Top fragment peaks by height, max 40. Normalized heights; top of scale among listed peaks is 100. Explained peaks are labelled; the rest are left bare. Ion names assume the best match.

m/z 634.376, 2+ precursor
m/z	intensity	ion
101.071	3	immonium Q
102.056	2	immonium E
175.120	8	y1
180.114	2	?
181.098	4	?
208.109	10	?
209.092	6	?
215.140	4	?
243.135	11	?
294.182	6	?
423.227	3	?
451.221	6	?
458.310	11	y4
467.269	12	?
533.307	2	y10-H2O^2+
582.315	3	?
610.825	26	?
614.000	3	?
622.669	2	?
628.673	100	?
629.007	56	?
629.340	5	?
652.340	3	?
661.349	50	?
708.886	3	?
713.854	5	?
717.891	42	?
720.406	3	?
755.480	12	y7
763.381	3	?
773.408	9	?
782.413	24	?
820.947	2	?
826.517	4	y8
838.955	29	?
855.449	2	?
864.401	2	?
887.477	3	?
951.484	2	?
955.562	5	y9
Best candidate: LAQEAPLSLIGR
Reliability: 75%
Alternative assignments: -

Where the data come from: Sample origin: Desulfofundulus sp. TPOSR. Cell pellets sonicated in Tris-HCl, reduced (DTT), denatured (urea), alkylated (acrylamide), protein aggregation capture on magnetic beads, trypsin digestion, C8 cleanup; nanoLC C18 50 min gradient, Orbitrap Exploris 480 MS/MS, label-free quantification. Conditions of this sample: strain: TPOSR (DSM 110707); genome: GCF_011393055.1; material: cells; treatment: lactate (20 mM) as electron donor; time: mid-exponential phase. The proteins underwent trypsin digestion. Precursors were fragmented using HCD; instrument: Orbitrap Exploris 480.